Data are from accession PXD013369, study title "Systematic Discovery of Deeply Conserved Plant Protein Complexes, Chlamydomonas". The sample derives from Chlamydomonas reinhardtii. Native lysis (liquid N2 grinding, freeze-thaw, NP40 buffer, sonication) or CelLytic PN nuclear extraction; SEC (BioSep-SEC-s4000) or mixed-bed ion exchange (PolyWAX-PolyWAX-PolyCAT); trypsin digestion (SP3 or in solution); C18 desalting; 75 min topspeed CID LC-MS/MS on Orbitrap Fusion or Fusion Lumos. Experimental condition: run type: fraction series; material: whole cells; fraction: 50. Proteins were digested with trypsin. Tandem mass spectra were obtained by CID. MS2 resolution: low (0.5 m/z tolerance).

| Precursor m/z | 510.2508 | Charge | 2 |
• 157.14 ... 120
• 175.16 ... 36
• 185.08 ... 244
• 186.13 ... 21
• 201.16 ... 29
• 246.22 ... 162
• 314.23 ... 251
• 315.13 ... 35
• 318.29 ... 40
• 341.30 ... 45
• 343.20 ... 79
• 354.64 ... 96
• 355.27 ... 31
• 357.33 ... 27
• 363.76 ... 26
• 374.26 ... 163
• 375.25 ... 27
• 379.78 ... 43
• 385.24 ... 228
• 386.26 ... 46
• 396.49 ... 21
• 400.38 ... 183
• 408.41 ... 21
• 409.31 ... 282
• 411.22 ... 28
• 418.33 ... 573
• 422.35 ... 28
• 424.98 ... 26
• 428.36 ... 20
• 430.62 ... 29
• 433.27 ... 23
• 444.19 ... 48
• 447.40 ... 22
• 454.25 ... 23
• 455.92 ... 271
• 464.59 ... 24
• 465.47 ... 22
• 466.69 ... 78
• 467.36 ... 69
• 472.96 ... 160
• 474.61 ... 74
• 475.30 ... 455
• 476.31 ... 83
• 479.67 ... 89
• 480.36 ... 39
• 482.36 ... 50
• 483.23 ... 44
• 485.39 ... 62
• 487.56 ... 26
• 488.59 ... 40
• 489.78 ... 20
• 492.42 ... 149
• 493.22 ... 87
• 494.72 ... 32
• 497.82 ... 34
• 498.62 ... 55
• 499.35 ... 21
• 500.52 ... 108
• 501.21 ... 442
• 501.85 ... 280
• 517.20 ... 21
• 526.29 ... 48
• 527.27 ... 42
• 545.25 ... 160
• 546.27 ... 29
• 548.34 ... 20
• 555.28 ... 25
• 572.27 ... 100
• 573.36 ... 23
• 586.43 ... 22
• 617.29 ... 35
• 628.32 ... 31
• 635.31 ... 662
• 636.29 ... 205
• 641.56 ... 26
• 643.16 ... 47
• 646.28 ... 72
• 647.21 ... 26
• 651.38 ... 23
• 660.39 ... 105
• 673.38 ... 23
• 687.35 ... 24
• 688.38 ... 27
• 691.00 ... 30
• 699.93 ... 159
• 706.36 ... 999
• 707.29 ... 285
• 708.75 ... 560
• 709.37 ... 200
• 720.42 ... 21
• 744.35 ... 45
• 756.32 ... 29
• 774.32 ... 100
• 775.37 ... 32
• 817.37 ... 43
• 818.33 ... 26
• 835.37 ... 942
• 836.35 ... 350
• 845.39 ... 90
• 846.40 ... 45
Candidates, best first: {"ALEAC[Carbamidomethyl]TQAR": "99%"}
Mods: carbamidomethylation on C5; Elemental formula: C40H70N14O15S; Monoisotopic mass: 1018.4866 Da; Error: +0.5 ppm; Share of listed intensity explained: 62%; Cleavages seen: 7 of 8; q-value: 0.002; Organism: Chlamydomonas reinhardtii; Neutral mass: 1018.487 Da; Cleavage: one end was not made by the enzyme; Stretches of unproven order: A1-L2
Peak identities:
y1: 175.16
y2: 246.22
y3: 374.26
y4: 475.30
y5: 635.31
y6: 706.36
y7: 835.37
y7(2+): 418.33
b2: 185.08
b3: 314.23
b4: 385.24
b5: 545.25
b6: 646.28
b7: 774.32
b8: 845.39
y5-18: 617.29
y6-18: 688.38
y7-18(2+): 409.31
b6-18: 628.32
b7-18: 756.32
a2 or y1-18: 157.14
parent-18(2+): 501.21
y3+i: 375.25
b4+i: 386.26
y4+i: 476.31
b5+i: 546.27
y5+i: 636.29
b6+i: 647.21
y6+i: 707.29
b7+i: 775.37
y7+i: 836.35
b8+i: 846.40